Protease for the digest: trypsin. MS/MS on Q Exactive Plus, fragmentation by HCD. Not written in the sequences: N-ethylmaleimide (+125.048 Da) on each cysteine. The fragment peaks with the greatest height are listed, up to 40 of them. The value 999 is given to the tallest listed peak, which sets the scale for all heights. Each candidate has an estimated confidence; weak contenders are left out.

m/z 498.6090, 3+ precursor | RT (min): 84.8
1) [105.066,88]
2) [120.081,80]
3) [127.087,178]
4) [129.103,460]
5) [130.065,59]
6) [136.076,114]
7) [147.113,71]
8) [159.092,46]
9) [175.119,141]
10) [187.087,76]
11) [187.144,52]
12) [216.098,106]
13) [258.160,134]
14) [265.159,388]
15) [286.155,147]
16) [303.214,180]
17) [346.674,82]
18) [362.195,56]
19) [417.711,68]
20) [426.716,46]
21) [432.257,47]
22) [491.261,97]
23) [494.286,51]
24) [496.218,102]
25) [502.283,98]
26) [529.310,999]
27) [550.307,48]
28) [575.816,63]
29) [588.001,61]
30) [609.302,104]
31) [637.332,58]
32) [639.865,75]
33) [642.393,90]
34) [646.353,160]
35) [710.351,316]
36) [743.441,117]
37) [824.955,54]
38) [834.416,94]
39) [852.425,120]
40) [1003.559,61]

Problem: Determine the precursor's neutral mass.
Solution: 1492.805 Da; that is (m/z − 1.00728) times 3.

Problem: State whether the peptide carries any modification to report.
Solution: The answer is no.

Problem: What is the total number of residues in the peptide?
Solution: It has 12 residues.

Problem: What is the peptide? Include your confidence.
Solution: SQKFPYTIPEKR
Assignment confidence: very high

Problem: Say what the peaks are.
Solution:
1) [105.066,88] [unassigned]
2) [120.081,80] [imm F]
3) [127.087,178] [unassigned]
4) [129.103,460] [unassigned]
5) [130.065,59] [unassigned]
6) [136.076,114] [imm Y]
7) [147.113,71] [unassigned]
8) [159.092,46] [unassigned]
9) [175.119,141] [y1]
10) [187.087,76] [unassigned]
11) [187.144,52] [unassigned]
12) [216.098,106] [b2]
13) [258.160,134] [unassigned]
14) [265.159,388] [y4(2+)]
15) [286.155,147] [unassigned]
16) [303.214,180] [y2]
17) [346.674,82] [unassigned]
18) [362.195,56] [unassigned]
19) [417.711,68] [b7-H2O(2+)]
20) [426.716,46] [b7(2+)]
21) [432.257,47] [y3]
22) [491.261,97] [b4]
23) [494.286,51] [unassigned]
24) [496.218,102] [unassigned]
25) [502.283,98] [y8(2+)]
26) [529.310,999] [y4]
27) [550.307,48] [unassigned]
28) [575.816,63] [y9(2+)]
29) [588.001,61] [unassigned]
30) [609.302,104] [unassigned]
31) [637.332,58] [unassigned]
32) [639.865,75] [y10(2+)]
33) [642.393,90] [y5]
34) [646.353,160] [unassigned]
35) [710.351,316] [unassigned]
36) [743.441,117] [y6]
37) [824.955,54] [unassigned]
38) [834.416,94] [b7-H2O]
39) [852.425,120] [b7]
40) [1003.559,61] [y8]

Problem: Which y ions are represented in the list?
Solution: y1, y2, y3, y4, y5, y6, y8, y9 and y10.